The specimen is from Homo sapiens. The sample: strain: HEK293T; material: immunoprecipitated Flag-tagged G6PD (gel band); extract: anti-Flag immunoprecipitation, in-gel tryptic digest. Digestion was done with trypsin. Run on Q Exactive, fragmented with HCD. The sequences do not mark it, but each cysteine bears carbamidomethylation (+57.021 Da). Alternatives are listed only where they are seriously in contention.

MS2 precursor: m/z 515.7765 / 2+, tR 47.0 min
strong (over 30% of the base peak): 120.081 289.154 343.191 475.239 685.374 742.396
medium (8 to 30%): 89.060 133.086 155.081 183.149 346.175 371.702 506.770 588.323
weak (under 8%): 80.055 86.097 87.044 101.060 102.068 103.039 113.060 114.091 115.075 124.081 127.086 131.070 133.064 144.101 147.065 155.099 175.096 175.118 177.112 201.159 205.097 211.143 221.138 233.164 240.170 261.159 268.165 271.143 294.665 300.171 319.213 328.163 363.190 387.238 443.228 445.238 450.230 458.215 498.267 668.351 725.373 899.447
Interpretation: [Formyl]-IFGPIWNR
Probability: 0.90
PTMs: formylation on the N-terminus | Monoisotopic mass: 1029.5396 Da | Mass error: -1.1 ppm | Matched intensity: 81% | Bonds covered: 7 of 7 | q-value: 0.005 | Species: Homo sapiens
Peaks accounted for: L/I immonium = 86.10, a1 = 114.09, F immonium = 120.08, internal GP-CO = 127.09, internal GP = 155.08, y1 = 175.12, internal PI-CO = 183.15, internal FG = 205.10, internal PI = 211.14, a2 = 261.16, internal GPI = 268.17, b2-H2O = 271.14, b2 = 289.15, y4(2+) = 294.67, internal IW = 300.17, b3-H2O = 328.16, y5(2+) = 343.19, b3 = 346.18, y6-NH3(2+) = 363.19, y6(2+) = 371.70, b4 = 443.23, y7(2+) = 445.24, y3-NH3 = 458.22, y3 = 475.24, p-H2O(2+) = 506.77, y4 = 588.32, y5-NH3 = 668.35, y5 = 685.37, y6-NH3 = 725.37, b6 = 742.40